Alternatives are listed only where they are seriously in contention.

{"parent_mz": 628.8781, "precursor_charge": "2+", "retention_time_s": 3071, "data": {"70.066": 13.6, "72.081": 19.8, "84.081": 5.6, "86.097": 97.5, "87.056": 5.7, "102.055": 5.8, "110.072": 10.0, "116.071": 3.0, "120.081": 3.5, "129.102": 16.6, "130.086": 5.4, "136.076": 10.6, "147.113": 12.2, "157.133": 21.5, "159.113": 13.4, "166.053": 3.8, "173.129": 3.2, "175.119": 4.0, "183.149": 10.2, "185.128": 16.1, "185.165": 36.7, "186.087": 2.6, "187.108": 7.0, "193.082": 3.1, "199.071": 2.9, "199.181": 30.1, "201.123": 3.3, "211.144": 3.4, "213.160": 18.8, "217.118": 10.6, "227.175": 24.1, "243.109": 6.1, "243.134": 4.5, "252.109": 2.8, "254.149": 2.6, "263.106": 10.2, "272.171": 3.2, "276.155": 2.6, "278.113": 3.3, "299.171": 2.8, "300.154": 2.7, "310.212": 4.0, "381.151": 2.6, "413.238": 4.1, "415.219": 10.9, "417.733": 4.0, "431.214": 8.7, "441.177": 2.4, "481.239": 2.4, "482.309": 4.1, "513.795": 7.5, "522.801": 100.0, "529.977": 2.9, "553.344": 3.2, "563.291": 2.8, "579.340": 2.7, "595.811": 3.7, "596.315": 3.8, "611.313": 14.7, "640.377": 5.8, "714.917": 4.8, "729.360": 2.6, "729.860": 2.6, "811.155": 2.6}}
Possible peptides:
1. VIPIGHSAPLPR: 99%
Molecular formula: C58H97N17O14; Bond coverage: 9 of 11; Protein: SH3 domain-containing protein (CNAG_00398, J9VGR1); Location: 153-164; Taxon: Cryptococcus neoformans; Neutral mass: 1255.742 Da; Residues whose order the peaks leave open: G5-H6, P9-L10
Interpreted peaks: 175.119 is y1; 272.171 is y2; 482.309 is y4; 553.344 is y5; 640.377 is y6; 417.733 is y8^2+; 522.801 is y10^2+; 579.340 is y11^2+; 213.160 is b2; 310.212 is b3; 513.795 is y10-H2O^2+; 185.165 is a2; 183.149 is internal-IP-CO; 211.144 is internal-IP; 563.291 is internal-PIGHSA; 70.066 is imm(P); 72.081 is imm(V); 86.097 is imm(L/I); 110.072 is imm(H)

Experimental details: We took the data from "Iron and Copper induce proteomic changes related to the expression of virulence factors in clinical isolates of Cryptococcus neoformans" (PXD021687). In terms of species, the sample is from Cryptococcus neoformans VNI. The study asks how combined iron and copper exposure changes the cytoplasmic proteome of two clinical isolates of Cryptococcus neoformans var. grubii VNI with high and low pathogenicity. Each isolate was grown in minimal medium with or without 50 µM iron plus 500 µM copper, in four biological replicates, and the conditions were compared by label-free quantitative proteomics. Recorded for this sample: strain: clinical isolate 2807 (VNI); material: cytoplasmic protein extract of yeast cells; medium: minimal medium. The peptides result from digestion with trypsin. Note that the instrument was Q Exactive HF.